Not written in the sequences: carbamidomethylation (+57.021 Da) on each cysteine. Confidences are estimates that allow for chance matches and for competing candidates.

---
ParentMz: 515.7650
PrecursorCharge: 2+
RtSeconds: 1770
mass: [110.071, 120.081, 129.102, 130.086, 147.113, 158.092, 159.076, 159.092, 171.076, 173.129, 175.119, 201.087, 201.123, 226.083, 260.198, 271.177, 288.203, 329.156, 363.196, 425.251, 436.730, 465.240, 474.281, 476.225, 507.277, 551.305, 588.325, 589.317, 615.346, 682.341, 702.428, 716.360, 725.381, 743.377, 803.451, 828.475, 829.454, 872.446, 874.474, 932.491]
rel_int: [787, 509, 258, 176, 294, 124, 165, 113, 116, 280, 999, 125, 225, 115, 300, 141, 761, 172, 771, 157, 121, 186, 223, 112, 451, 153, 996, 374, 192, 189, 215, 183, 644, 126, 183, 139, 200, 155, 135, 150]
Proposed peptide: TGFHNWIR
Estimated probability: 0.99
Lower-ranked matches: none
Modified residues: none; Molecular formula: C48H67N15O11; Precursor mass error: +1.0 ppm; Backbone bonds with an ion: 7 of 7; Organism: Bos taurus; Measured neutral mass: 1029.515 Da
Assignments: y1 at 175.119; y4 at 588.325; Imm-H at 110.071; y5++ at 363.196; y2 at 288.203; y5 at 725.381; Imm-F at 120.081; y3 at 474.281; y7++ at 465.240; b2 at 159.076; y6 at 872.446; y2-NH3 at 271.177; y1-NH3 at 158.092; y6++ at 436.730; Imm-W at 159.092

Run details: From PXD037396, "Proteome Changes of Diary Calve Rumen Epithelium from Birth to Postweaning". Taxonomy: Bos taurus. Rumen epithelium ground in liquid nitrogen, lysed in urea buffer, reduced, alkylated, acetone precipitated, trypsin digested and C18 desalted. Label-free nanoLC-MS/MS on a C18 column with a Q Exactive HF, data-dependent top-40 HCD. Sample conditions: strain: Holstein; material: rumen epithelium. Proteolytic enzyme: trypsin. Acquisition details: instrument Q Exactive HF, fragmentation HCD.